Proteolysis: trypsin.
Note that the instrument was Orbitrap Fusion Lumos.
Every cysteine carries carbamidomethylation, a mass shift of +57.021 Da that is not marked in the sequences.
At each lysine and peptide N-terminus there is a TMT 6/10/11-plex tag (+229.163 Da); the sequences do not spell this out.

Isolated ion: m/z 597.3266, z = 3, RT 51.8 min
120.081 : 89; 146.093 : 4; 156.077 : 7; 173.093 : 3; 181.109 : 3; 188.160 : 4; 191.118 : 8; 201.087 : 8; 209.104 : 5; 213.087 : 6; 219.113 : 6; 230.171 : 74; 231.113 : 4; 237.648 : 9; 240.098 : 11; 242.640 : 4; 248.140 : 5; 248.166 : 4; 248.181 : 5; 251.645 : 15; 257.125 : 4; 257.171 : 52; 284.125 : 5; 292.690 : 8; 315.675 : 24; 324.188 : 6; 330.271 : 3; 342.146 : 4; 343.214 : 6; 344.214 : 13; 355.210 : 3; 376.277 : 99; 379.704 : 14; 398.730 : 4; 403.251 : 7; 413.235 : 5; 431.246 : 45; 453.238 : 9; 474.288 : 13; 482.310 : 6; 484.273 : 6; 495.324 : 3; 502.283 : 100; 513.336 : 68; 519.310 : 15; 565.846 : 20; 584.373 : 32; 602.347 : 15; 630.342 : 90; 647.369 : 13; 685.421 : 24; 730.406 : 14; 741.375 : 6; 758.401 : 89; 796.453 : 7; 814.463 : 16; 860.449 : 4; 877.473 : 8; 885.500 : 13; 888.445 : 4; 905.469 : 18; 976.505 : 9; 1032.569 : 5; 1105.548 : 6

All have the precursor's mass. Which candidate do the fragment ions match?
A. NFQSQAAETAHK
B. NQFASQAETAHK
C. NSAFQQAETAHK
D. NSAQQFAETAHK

D fits best. The b and y ion matches total 13 for A, 13 for B, 15 for C and 18 for D.

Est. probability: 99%
Assigned peaks: 376.277 -> y1 +K | 513.336 -> y2 +H | 257.171 -> y2²⁺ | 584.373 -> y3 +A | 292.690 -> y3²⁺ | 685.421 -> y4 +T | 343.214 -> y4²⁺ | 814.463 -> y5 +E | 885.500 -> y6 +A | 1032.569 -> y7 +F | 344.214 -> b1 +N | 431.246 -> b2 +S | 502.283 -> b3 +A | 630.342 -> b4 +Q | 758.401 -> b5 +Q | 905.469 -> b6 +F | 976.505 -> b7 +A | 1105.548 -> b8 +E | 495.324 -> y2-H2O | 796.453 -> y5-H2O | 398.730 -> y5-H2O²⁺ | 413.235 -> b2-H2O | 484.273 -> b3-H2O | 741.375 -> b5-NH3 | 888.445 -> b6-NH3 | 403.251 -> a2 | 474.288 -> a3 | 602.347 -> a4 | 730.406 -> a5 | 877.473 -> a6 | 173.093 -> internal TA | 181.109 -> internal AH-CO | 191.118 -> internal FA-CO | 201.087 -> internal AE | 209.104 -> internal AH | 219.113 -> internal FA | 257.125 -> internal QQ | 120.081 -> F immonium | 230.171 -> intact tag